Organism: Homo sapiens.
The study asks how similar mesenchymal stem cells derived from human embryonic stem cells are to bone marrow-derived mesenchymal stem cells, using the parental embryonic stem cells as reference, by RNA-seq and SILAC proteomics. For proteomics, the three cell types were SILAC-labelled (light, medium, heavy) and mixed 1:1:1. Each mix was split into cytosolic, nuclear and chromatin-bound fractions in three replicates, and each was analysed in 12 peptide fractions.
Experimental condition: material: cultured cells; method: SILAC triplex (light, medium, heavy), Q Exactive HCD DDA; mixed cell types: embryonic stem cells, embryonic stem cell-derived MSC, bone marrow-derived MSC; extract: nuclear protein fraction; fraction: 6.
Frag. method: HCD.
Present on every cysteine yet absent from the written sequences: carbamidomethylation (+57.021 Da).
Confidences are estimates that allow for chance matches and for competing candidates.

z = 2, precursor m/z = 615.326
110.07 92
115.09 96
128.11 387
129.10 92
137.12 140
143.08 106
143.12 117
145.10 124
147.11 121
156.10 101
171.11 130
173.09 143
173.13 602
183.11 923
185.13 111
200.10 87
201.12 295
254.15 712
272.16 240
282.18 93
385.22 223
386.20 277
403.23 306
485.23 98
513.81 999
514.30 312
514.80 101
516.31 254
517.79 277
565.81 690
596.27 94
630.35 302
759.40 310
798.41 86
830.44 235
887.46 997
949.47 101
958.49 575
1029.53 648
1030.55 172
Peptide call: VTAAGAENIQQK (very high)
Mods: none | Share of listed intensity explained: 66% | Order not shown by the fragments: V1-T2
Assignments: y1 (147.11); y3 (403.23); y4 (516.31); y5 (630.35); y6 (759.40); y7 (830.44); y8 (887.46); y9 (958.49); y10 (1029.53); b2 (201.12); b3 (272.16); y1-H2O (129.10); y3-H2O (385.22); y3-NH3 (386.20); b2-H2O (183.11); b3-H2O (254.15); a2 (173.13); internal AA-CO (115.09); internal AA (143.08); internal TA-CO (145.10); internal TA (173.09); internal AAG (200.10); internal ENIQ (485.23)